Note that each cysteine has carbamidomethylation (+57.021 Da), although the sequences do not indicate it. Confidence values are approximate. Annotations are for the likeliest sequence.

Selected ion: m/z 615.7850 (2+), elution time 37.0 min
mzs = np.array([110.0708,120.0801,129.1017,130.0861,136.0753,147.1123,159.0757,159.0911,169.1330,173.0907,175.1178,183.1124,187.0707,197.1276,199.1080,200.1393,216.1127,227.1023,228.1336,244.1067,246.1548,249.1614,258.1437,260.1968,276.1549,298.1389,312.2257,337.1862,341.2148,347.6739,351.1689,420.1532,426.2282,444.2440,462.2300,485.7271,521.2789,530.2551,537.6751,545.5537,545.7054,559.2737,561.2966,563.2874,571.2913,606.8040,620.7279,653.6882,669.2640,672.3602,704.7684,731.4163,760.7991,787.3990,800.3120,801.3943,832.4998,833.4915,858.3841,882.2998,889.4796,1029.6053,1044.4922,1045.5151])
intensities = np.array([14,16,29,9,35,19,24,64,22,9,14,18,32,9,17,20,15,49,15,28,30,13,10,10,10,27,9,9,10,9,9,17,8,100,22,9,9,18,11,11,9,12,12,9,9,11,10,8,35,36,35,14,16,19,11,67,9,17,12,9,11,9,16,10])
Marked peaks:
  444.2440 y4
  801.3943 y7
  159.0911 Imm-W
  672.3602 y6
  187.0707 b2
  129.1017 y1-H2O
  298.1389 internal PAE
  159.0757 a2
  147.1123 y1
  1044.4922 y9
  559.2737 y5
  258.1437 y2-H2O
  276.1549 y2
  485.7271 y8-NH3 2+
  130.0861 y1-NH3
  426.2282 y4-H2O
Putative IDs:
#1 DAGWELDPAEK (0.99)
Modifications: none | Calculated mass: 1229.5564 Da | Bonds covered: 7 of 10 | Order not shown by the fragments: D1-A2, G3-W4, P8-A9

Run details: Conditions of this sample: run type: standard. The fragmentation method was HCD. Material: synthetic peptides.